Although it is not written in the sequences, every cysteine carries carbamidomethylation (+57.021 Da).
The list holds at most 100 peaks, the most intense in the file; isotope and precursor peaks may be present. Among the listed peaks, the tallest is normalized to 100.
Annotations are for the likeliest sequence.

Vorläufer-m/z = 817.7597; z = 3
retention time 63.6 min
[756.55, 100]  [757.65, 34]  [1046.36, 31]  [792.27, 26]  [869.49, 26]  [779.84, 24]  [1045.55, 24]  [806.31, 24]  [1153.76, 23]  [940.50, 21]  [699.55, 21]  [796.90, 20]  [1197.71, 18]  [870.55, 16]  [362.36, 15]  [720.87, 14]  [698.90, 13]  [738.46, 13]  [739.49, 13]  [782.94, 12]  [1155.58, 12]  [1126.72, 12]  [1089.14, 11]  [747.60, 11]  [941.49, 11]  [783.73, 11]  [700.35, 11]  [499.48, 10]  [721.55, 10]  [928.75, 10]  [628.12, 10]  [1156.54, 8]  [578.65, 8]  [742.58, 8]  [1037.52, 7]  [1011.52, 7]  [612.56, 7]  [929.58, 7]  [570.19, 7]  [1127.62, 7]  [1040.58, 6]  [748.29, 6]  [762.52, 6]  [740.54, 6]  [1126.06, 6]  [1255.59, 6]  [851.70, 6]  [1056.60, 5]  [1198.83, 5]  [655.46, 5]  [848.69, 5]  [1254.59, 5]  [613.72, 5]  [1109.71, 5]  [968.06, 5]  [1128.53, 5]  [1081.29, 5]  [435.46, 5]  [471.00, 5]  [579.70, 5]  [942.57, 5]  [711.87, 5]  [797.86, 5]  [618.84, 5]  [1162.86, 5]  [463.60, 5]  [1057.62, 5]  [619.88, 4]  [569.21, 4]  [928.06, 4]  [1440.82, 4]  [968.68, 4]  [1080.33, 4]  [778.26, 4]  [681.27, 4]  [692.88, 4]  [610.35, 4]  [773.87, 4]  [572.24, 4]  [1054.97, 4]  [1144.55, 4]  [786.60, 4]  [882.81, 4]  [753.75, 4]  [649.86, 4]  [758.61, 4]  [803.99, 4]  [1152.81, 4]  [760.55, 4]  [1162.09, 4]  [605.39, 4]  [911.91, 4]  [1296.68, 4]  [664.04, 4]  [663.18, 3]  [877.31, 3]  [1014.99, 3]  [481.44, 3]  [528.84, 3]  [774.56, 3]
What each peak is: y3 at 362.36, y4 at 499.48, y5 at 612.56, y6 at 699.55, y8 at 869.49, y9 at 940.50, y10 at 1011.52, y11 at 1126.72, y12 at 1197.71, y13 at 1296.68, y16++ at 762.52, y24+++ at 779.84, b7 at 742.58, b9 at 928.75, b11 at 1056.60, b12 at 1155.58, b12++ at 578.65, b13 at 1254.59, b13++ at 628.12, b15 at 1440.82, b17++ at 792.27, b18++ at 848.69, b23++ at 1089.14, y7-H2O at 738.46, b16-H2O++ at 747.60, b17-H2O++ at 782.94, y7 or b16++ at 756.55, y6 isotope at 700.35, y8 isotope at 870.55, b9 isotope at 929.58, y9 isotope at 941.49, b11 isotope at 1057.62, y11 isotope at 1127.62, b12 isotope at 1156.54, y12 isotope at 1198.83
Assignment: DSAAQLRAN(+0.98)GAVVADAALGSIHSQK
Match confidence: 70%

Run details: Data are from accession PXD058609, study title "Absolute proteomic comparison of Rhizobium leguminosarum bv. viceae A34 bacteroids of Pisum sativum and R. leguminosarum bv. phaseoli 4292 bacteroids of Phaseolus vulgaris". Bacteroids purified from nodules, proteins acetone-precipitated, reduced, alkylated, digested with trypsin/Lys-C, spiked with Hi3 Phos B standard; nanoACQUITY UPLC 100 min gradient, LTQ-Orbitrap. Recorded for this sample: material: root nodule bacteroids. The protein sample was treated with trypsin for digestion. Acquisition details: instrument LTQ Orbitrap, fragmentation CID. Fragments were measured at unit resolution, so match them within 0.5 m/z.